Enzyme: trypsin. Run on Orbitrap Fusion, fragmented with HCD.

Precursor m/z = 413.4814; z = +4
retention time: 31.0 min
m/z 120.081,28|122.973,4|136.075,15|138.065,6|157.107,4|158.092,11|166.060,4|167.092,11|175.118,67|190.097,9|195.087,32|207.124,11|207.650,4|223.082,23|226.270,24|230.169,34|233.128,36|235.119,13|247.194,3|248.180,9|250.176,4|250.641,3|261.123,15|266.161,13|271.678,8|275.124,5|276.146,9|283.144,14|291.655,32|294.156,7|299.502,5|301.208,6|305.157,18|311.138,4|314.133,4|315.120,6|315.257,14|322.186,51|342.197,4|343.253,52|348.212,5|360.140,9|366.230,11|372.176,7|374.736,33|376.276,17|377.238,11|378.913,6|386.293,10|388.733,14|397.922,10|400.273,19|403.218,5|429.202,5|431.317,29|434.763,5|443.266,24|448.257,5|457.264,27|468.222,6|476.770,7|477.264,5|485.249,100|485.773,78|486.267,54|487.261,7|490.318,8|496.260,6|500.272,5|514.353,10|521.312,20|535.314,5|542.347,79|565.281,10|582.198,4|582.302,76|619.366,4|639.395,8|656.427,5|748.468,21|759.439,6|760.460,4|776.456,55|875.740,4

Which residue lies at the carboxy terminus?
Arginine, written R.

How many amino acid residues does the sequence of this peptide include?
12 residues in total.

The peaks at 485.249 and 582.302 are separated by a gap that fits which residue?
Gap: 97.053 | Match: proline (P) | Residue mass: 97.053

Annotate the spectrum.
y1 +R 175.12, y2 +F 322.19, y3 +Y 485.25, y4 +P 582.30, y4(2+) 291.66, b1 +(tmt)-I 343.25, b3 +AQ 542.35, b4 +P 639.40, b5 +H 776.46, b5(2+) 388.73, b6(2+) +H 457.26, b7(2+) +G 485.77, y1-18 157.11, y1-17 158.09, y2-17 305.16, y3-17 468.22, y4-17 565.28, y4-17(2+) 283.14, b5-17 759.44, b6-18(2+) 448.26, b7-18(2+) 476.77, b7-17(2+) 477.26, a1 315.26, a2 386.29, a3 514.35, a5 748.47, HG-28 internal 167.09, HG internal 195.09, PH-28 internal 207.12, PY-28 internal 233.13, PH internal 235.12, PY internal 261.12, HH internal 275.12, HGV internal 294.16, YF internal 311.14, PHH internal 372.18, immonium F 120.08, immonium Y 136.08, whole tag 230.17

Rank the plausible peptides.
(tmt)-IAQPHHGVPYFR
Est. probability: 99%

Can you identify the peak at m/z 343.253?
The identity of the m/z 343.253 peak is b1: the first residue (I), charge 1+.